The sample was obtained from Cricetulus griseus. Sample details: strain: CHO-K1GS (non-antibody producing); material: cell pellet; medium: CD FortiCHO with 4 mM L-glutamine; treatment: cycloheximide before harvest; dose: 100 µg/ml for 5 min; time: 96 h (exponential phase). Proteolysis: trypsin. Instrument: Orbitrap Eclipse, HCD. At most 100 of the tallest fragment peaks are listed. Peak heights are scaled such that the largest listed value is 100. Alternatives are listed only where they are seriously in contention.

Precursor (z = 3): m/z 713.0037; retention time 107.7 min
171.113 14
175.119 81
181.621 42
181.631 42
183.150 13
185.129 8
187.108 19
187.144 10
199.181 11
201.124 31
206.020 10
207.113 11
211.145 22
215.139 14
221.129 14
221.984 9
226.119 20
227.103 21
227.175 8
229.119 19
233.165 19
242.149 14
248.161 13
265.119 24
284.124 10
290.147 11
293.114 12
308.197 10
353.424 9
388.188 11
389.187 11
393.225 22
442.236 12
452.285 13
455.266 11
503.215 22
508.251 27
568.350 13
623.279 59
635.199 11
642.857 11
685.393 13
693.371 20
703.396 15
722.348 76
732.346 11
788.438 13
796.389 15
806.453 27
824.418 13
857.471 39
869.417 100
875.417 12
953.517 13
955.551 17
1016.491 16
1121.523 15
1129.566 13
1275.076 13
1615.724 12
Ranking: {"EYLDLTASNNFFVDDFAR": "90%"}
Molecular formula: C97H137N23O32
Monoisotopic mass: 2135.9800 Da
Error: +4.3 ppm
Intensity explained: 39%
Bond coverage: 8 of 17
Observed mass: 2135.989 Da
Order not shown by the fragments: E1-Y2, L3-N10, F16-A17
Matched peaks:
ion	m/z
y1	175.119
y3	393.225
y4	508.251
y5	623.279
y6	722.348
y7	869.417
y8	1016.491
b2	293.114
b10	1121.523
b3-H2O	388.188
b4-H2O	503.215
b8-H2O	875.417
a2	265.119